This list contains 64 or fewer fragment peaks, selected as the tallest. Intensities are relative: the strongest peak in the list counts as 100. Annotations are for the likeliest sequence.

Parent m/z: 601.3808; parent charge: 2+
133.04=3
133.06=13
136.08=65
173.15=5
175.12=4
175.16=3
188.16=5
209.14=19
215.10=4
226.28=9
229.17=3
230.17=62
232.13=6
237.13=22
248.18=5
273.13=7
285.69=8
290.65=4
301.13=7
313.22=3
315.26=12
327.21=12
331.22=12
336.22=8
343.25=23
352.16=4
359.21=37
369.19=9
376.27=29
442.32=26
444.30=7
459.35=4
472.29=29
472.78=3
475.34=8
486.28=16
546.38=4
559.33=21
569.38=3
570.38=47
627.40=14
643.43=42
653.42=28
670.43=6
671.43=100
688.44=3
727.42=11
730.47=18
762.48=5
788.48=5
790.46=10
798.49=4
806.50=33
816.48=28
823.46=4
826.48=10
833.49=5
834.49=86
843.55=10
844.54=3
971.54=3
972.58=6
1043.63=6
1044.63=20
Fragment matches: 376.27: y1 +K(tmt) | 475.34: y2 +V | 546.38: y3 +A | 643.43: y4 +P | 730.47: y5 +S | 843.55: y6 +I | 359.21: b1 +(tmt)-E | 472.29: b2 +I | 559.33: b3 +S | 727.42: b5 +PA | 826.48: b6 +V | 331.22: a1 | 444.30: a2 | 798.49: a6 | 230.17: cleaved tag
Ranked matches:
  (tmt)-EISPAVK(tmt), almost certain
Elemental formula: C49[13C]8H98N10[15N]2O15 | Monoisotopic mass: 1200.7484 Da | Precursor mass error: -1.1 ppm | Backbone bonds with an ion: 6 of 6 | Protein's organism: Homo sapiens | Order not fixed by the main ion series: none

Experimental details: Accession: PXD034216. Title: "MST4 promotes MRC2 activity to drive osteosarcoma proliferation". This one is from Homo sapiens. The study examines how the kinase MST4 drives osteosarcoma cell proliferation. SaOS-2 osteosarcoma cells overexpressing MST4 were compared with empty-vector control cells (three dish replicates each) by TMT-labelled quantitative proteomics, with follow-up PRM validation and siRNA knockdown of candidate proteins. Conditions of this sample: strain: SaOS-2; material: osteosarcoma cells; tmt mix: MST4 overexpression and empty vector control, three replicates each. Proteins were cut into peptides with trypsin. MS2 spectra: HCD, acquired on Orbitrap Fusion.